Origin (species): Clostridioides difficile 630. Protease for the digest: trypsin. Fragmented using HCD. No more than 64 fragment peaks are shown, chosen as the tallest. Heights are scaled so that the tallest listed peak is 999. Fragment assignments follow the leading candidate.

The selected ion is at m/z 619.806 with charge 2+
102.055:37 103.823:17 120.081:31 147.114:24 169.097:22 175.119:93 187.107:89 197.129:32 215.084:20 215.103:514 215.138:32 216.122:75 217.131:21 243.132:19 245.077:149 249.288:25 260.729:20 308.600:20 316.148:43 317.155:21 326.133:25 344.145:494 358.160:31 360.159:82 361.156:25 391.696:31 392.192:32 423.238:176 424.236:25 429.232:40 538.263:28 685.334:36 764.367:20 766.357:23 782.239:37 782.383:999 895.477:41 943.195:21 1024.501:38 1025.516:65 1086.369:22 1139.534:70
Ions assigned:
175.119,y1+
423.238,y3+
538.263,y4+
685.334,y5+
782.383,y6+
391.696,y6++
895.477,y7+
1024.501,y8+
1139.534,y9+
215.103,b2+
344.145,b3+
764.367,y6-H2O+
326.133,b3-H2O+
187.107,a2+
316.148,a3+
215.138,int(EI-CO)
243.132,int(EI)
245.077,int(DE)
358.160,int(DEI)
102.055,Imm-E
120.081,Imm-F
Sequence: VDEIPFDFTR
Estimated probability: 0.99
Mods: none
Molecular formula: C57H83N13O18
Theoretical neutral mass: 1237.5979 Da
Intensity explained: 82%
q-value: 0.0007
Organism: Clostridioides difficile
Observed mass: 1237.597 Da
Residues the ladder does not order: F8-T9